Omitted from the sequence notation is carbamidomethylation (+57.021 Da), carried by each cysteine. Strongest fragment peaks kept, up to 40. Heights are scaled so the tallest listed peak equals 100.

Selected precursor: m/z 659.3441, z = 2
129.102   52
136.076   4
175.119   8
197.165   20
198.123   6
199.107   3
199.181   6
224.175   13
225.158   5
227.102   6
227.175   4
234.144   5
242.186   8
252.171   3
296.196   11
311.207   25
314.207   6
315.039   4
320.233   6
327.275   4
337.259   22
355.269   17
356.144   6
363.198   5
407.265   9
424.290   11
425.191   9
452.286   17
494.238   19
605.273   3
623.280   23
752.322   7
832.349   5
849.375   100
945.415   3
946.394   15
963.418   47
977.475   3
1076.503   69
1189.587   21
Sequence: KLLNPEEMTSR (almost certain, 99%)
Monoisotopic mass: 1316.6758 Da
Backbone bonds with an ion: 9 of 10
Protein: Protein arginine N-methyltransferase 8 (PRMT8, Q9NR22)
Location: 63-73
Protein's organism: Homo sapiens
Fragment annotation:
129.102   52 (?)
136.076   4 (?)
175.119   8 (y1)
197.165   20 (?)
198.123   6 (?)
199.107   3 (internal-PE-CO)
199.181   6 (internal-LL-CO)
224.175   13 (b2-H2O)
225.158   5 (b2-NH3)
227.102   6 (internal-PE)
227.175   4 (internal-LL)
234.144   5 (?)
242.186   8 (b2)
252.171   3 (?)
296.196   11 (?)
311.207   25 (?)
314.207   6 (?)
315.039   4 (?)
320.233   6 (?)
327.275   4 (a3)
337.259   22 (b3-H2O)
355.269   17 (b3)
356.144   6 (internal-PEE)
363.198   5 (y3)
407.265   9 (?)
424.290   11 (?)
425.191   9 (y7^2+)
452.286   17 (b4-NH3)
494.238   19 (y4)
605.273   3 (y5-H2O)
623.280   23 (y5)
752.322   7 (y6)
832.349   5 (y7-NH3)
849.375   100 (y7)
945.415   3 (y8-H2O)
946.394   15 (y8-NH3)
963.418   47 (y8)
977.475   3 (?)
1076.503   69 (y9)
1189.587   21 (y10)

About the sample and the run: Biological source: Homo sapiens. The experiment used HCD for fragmentation.